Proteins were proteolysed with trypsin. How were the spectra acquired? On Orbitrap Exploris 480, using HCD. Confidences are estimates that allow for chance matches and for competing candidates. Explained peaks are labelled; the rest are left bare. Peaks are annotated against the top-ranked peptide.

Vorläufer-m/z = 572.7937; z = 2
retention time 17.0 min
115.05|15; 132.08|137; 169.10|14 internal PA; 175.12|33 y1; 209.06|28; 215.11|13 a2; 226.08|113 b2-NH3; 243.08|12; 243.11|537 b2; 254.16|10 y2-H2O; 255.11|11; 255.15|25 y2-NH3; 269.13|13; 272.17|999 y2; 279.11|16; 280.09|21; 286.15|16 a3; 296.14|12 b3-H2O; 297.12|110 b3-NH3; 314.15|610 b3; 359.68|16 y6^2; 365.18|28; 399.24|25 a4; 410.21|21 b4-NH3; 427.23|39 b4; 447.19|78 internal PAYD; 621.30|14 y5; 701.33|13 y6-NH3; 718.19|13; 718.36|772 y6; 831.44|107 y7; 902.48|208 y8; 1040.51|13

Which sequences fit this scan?
NQAIPAYDPR
Assignment confidence: 0.99

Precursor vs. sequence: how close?
Calculated m/z 572.7909 implies an error of +4.9 ppm.

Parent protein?
Aldehyde ferredoxin oxidoreductase (C3Y92_00790, A0A4V0YQC8, Solidesulfovibrio carbinolicus), residues 414 to 423.